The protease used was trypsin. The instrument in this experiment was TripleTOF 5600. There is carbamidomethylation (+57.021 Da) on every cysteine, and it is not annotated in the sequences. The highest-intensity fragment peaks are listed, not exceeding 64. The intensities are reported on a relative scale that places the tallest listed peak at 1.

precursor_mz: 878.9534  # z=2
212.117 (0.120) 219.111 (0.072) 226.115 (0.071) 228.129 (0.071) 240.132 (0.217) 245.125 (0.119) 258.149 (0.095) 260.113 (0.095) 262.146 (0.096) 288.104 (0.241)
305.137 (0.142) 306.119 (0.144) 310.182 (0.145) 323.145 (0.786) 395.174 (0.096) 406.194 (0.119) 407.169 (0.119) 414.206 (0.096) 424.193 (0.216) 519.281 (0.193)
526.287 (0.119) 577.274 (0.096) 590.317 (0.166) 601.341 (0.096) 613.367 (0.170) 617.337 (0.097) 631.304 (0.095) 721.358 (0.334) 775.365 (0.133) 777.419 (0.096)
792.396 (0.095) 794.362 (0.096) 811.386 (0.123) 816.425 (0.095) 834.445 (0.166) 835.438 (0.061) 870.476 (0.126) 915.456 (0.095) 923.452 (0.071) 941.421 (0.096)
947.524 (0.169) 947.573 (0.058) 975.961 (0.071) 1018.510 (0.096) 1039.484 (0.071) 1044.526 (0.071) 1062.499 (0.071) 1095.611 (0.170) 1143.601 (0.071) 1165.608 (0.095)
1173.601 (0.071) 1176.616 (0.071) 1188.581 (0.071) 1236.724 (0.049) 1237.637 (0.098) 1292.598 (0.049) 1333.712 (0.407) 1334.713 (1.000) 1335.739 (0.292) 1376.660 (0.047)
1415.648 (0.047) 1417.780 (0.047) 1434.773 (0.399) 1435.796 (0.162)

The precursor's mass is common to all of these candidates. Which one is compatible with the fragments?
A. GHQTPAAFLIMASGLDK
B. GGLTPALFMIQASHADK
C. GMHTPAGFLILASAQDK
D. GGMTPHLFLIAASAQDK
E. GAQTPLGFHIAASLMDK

Option A, GHQTPAAFLIMASGLDK.

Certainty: 0.99
Peaks accounted for: 305.137 (b3-18) | 306.119 (b3-17) | 323.145 (b3) | 407.169 (b4-17) | 424.193 (b4) | 519.281 (y5) | 590.317 (y6) | 721.358 (y7) | 816.425 (y8-18) | 834.445 (y8) | 947.524 (y9) | 1165.608 (y11) | 1333.712 (y13) | 1434.773 (y14)